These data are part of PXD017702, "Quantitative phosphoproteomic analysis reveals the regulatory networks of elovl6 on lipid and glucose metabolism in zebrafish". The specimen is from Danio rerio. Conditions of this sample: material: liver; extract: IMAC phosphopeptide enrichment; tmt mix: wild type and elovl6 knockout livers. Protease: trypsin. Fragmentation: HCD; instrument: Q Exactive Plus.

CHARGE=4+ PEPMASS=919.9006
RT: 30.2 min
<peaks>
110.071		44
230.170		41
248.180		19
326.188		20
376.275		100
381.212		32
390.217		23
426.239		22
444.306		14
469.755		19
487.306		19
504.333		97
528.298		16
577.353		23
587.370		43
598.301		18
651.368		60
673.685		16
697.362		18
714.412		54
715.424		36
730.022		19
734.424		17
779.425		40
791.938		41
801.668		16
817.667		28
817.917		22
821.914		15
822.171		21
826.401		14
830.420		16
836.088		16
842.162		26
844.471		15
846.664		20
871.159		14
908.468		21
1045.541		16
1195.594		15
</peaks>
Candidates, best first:
* (+229.16)-YLAHHSATK(+229.16)DTS(+79.97)S(+79.97)GS(+79.97)AAAS(+79.97)FEQM(+15.99)QK(+229.16) - weak
* (+229.16)-YLAHHSATK(+229.16)DT(+79.97)SS(+79.97)GS(+79.97)AAAS(+79.97)FEQM(+15.99)QK(+229.16) - very weak
* (+229.16)-YLAHHSATK(+229.16)DT(+79.97)S(+79.97)SGS(+79.97)AAAS(+79.97)FEQM(+15.99)QK(+229.16) - very weak
* (+229.16)-YLAHHSATK(+229.16)DT(+79.97)S(+79.97)S(+79.97)GSAAAS(+79.97)FEQM(+15.99)QK(+229.16) - very weak
Neutral mass: 3675.573 Da
Peak labels for the first candidate:
110.071 → immonium H
230.170 → cleaved tag
326.188 → y3++
376.275 → y1
390.217 → y4++
426.239 → b5++
469.755 → b6++
487.306 → y2-NH3
504.333 → y2
528.298 → b10+++
577.353 → b3
587.370 → y3-CH4SO
598.301 → y8-H3PO4++
651.368 → y3
714.412 → b4
715.424 → y4-CH4SO
734.424 → b9++
779.425 → y4
791.938 → b10++
844.471 → y5-CH4SO
908.468 → y5
1195.594 → y8-H3PO4